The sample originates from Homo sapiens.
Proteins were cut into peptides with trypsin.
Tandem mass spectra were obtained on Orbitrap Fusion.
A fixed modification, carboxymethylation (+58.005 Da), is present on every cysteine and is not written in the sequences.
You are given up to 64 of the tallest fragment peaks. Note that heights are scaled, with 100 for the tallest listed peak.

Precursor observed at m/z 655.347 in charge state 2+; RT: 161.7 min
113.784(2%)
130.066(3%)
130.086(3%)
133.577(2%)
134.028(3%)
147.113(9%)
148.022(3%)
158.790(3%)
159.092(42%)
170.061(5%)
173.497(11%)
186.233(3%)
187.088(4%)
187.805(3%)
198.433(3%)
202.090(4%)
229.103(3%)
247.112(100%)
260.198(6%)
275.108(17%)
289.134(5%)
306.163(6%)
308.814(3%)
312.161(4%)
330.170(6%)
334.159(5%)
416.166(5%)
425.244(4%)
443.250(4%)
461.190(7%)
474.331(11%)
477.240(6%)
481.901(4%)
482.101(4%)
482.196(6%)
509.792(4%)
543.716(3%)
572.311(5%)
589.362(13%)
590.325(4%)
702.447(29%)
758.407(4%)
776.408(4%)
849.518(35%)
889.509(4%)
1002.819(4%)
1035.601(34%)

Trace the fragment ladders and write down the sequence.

A precursor at m/z 655.347 with charge 2+ means a neutral mass of 1308.679 Da.

The y ladder begins at 19.018 (water plus a proton) and is read from the C-terminus:
y1 147.113: +128.095 = K
y2 260.198: +113.085 = L/I
y4 474.331: +214.133 = tentatively L/I + T, order unknown
y5 589.362: +115.031 = D
y6 702.447: +113.085 = L/I
y7 849.518: +147.071 = F
y8 1035.601: +186.083 = W
Gap from the last y ion to MH+: 274.09 = tentatively C(+58.01) + L/I, order unknown

Reading from the N-terminal end, the b series starts at a proton (1.007):
b2 275.108: +274.101 = tentatively C(+58.01) + L/I, or H + H, order unknown
b3 461.190: +186.082 = W

Putting the steps together: [274.101 Da]WFLD[214.133 Da]LK. This is not a full sequence. Read L as L or I.

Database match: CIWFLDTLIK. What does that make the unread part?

274.101 = C[+58.0055]I (calculated 274.099)
214.133 = TL (calculated 214.132)
The peptide's calculated mass is 1308.679 Da.

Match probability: 0.99
Fragment matches:
130.09 → y1-NH3
134.03 → a1
147.11 → y1
159.09 → imm(W)
247.11 → a2
260.20 → y2
275.11 → b2
306.16 → internal WF-CO
312.16 → internal LDT-H2O
330.17 → internal LDT
334.16 → internal WF
461.19 → b3
474.33 → y4
477.24 → internal FLDT
509.79 → y8-NH3^2
589.36 → y5
702.45 → y6
849.52 → y7
1035.60 → y8